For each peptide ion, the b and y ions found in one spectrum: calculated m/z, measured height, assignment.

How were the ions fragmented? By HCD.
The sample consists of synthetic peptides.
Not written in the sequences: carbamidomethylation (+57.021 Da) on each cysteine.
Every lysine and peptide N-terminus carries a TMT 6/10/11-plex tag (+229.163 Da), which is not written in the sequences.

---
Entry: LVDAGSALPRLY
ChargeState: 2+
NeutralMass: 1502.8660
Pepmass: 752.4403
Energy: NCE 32
mz: [182.081,295.165,343.254,442.323,548.319,557.350,605.361,628.387,661.403,661.903,685.408,732.440,772.440,819.472,843.477,876.494,947.531,956.561,1062.558,1161.626]
i: [0.040,0.030,0.340,0.180,0.170,0.800,0.430,0.080,0.060,0.200,0.060,0.050,0.130,0.050,0.320,0.150,1.000,0.480,0.340,0.410]
ann: ["y1+","y2+","b1+","b2+","y4+","b3+","b10++","b4+","y5+","b11++","b5+","y6+","b6+","y7+","b7+","y8+","y9+","b8+","y10+","y11+"]

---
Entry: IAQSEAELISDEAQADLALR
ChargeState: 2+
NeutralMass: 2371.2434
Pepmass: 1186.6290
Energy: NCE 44
mz: [175.119,288.203,343.254,359.240,414.291,472.324,542.350,587.351,629.382,658.388,758.425,786.447,829.462,857.484,958.504,986.527,1071.588,1101.553,1184.672,1188.585,1301.670,1386.731,1414.754,1614.833,1830.908]
i: [0.760,0.080,0.900,0.120,0.570,1.000,0.390,0.070,0.170,0.060,0.380,0.030,0.250,0.140,0.470,0.250,0.150,0.030,0.030,0.060,0.030,0.020,0.030,0.010,0.010]
ann: ["y1+","y2+","b1+","y3+","b2+","y4+","b3+","y5+","b4+","y6+","b5+","y7+","b6+","y8+","b7+","y9+","b8+","y10+","b9+","y11+","y12+","b11+","y13+","y15+","y17+"]

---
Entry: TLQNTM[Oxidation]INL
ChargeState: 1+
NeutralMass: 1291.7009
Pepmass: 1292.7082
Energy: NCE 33
mz: [246.145,331.218,444.302,572.361,686.403,787.451,934.487,1047.571,1161.614]
i: [0.030,0.480,0.660,1.000,0.880,0.990,0.510,0.200,0.140]
ann: ["y2+","b1+","b2+","b3+","b4+","b5+","b6+","b7+","b8+"]

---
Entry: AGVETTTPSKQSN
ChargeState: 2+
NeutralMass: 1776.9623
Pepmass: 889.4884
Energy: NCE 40
mz: [133.061,301.207,358.229,457.297,586.340,687.387,705.409,715.916,779.946,788.435,792.441,823.462,889.483,990.542,1073.568,1091.589,1192.637,1321.680,1477.770]
i: [0.012,0.408,0.592,0.456,0.550,0.284,0.112,0.101,0.112,0.254,0.059,0.059,1.000,0.077,0.047,0.053,0.030,0.024,0.012]
ann: ["y1+","b1+","b2+","b3+","b4+","b5+","y4+","b10++","b11++","b6+","y5+","b12++","b7+","y7+","b9+","y8+","y9+","y10+","y12+"]

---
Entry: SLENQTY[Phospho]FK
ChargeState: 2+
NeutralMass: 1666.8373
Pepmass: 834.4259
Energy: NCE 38
mz: [317.202,376.276,430.286,523.344,559.329,673.372,766.374,801.430,867.422,902.478,1109.523,1145.508,1238.566,1351.650]
i: [1.000,0.810,0.500,0.500,0.640,0.370,0.180,0.320,0.240,0.220,0.100,0.050,0.040,0.050]
ann: ["b1+","y1+","b2+","y2+","b3+","b4+","y3+","b5+","y4+","b6+","y6+","b7+","y7+","y8+"]

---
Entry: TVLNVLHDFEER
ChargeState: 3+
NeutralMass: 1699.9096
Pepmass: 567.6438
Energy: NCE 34
mz: [175.119,304.162,331.218,416.683,430.286,433.204,473.225,503.816,522.759,543.370,561.329,580.273,634.864,657.413,695.299,699.385,756.482,763.906,832.358,869.566,945.442,1044.511,1158.554]
i: [0.140,0.240,0.030,0.540,0.240,0.040,0.100,0.090,0.020,0.240,0.240,0.430,0.040,1.000,0.580,0.120,0.680,0.060,0.860,0.370,0.210,0.030,0.020]
ann: ["y1+","y2+","b1+","y6++","b2+","y3+","y7++","b7++","y8++","b3+","b8++","y4+","b9++","b4+","y5+","b10++","b5+","b11++","y6+","b6+","y7+","y8+","y9+"]

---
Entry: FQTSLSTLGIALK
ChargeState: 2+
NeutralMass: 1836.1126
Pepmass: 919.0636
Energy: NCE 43
mz: [376.276,377.239,489.360,505.297,560.397,606.345,673.481,693.377,730.502,806.461,843.586,893.493,944.634,994.541,1031.666,1107.625,1144.750,1164.646,1231.782,1277.730,1348.767]
i: [1.000,0.820,0.490,0.730,0.610,0.430,0.110,0.630,0.370,0.380,0.150,0.370,0.080,0.240,0.110,0.100,0.070,0.290,0.040,0.090,0.070]
ann: ["y1+","b1+","y2+","b2+","y3+","b3+","y4+","b4+","y5+","b5+","y6+","b6+","y7+","b7+","y8+","b8+","y9+","b9+","y10+","b10+","b11+"]

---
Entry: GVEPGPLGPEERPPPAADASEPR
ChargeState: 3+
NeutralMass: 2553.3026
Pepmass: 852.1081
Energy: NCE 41
mz: [175.119,272.172,287.192,386.260,505.749,515.303,554.275,559.283,612.355,632.326,669.377,674.310,696.847,724.391,766.430,816.385,838.405,879.514,905.488,913.437,936.535,943.474,971.984,998.521,1010.490,1020.511,1077.555,1107.543,1142.076,1190.603,1291.673]
i: [0.240,1.000,0.200,0.220,0.080,0.510,0.030,0.500,0.030,0.050,0.250,0.020,0.090,0.110,0.020,0.020,0.060,0.110,0.050,0.100,0.110,0.020,0.030,0.180,0.090,0.320,0.020,0.400,0.060,0.020,0.020]
ann: ["y1+","y2+","b1+","b2+","y10++","b3+","y11++","y5+","b4+","y12++","b5+","y6+","y13++","b12++","b6+","y8+","y16++","b7+","b16++","y9+","b8+","y18++","y19++","b18++","y10+","y20++","b20++","y11+","b21++","b22++","b11+"]